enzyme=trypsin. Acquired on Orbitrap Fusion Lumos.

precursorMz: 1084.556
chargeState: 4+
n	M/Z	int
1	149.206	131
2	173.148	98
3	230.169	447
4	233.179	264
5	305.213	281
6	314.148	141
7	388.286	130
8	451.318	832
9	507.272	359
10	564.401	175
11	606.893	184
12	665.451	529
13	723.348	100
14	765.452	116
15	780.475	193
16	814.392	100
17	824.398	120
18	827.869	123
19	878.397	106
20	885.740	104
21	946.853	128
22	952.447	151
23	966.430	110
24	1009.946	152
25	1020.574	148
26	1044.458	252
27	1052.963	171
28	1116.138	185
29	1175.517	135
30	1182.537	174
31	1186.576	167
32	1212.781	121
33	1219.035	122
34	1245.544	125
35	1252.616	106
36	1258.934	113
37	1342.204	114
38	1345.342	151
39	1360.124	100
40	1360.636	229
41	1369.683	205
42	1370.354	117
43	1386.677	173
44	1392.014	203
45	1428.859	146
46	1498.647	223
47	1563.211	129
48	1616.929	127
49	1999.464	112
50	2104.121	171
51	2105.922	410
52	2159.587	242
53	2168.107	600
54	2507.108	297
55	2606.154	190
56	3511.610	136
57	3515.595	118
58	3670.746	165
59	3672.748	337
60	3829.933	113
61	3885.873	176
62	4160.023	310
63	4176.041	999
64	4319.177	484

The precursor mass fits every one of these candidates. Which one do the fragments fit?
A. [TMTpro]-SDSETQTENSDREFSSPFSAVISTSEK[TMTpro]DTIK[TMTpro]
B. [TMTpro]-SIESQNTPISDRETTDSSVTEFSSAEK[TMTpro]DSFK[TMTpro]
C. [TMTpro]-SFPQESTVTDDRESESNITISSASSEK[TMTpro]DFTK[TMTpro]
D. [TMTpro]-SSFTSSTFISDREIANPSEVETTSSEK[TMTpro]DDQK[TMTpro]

Final answer: A, [TMTpro]-SDSETQTENSDREFSSPFSAVISTSEK[TMTpro]DTIK[TMTpro].

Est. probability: 0.99
Interpreted peaks:
- whole tag, 305.213
- y1, 451.318
- b2, 507.272
- y2, 564.401
- y5²⁺, 606.893
- y3, 665.451
- b4, 723.348
- y8²⁺, 765.452
- y4, 780.475
- b5, 824.398
- b12²⁺, 827.869
- b6, 952.447
- b16-NH3²⁺, 1044.458
- b16²⁺, 1052.963
- y15²⁺, 1116.138
- b8, 1182.537
- y5, 1212.781
- b20-NH3²⁺, 1245.544
- b22²⁺, 1360.124
- b22²⁺+i, 1360.636
- y7, 1428.859
- b11, 1498.647
- y9, 1616.929
- precursor²⁺, 2168.107
- b20, 2507.108
- b21, 2606.154
- b28, 3670.746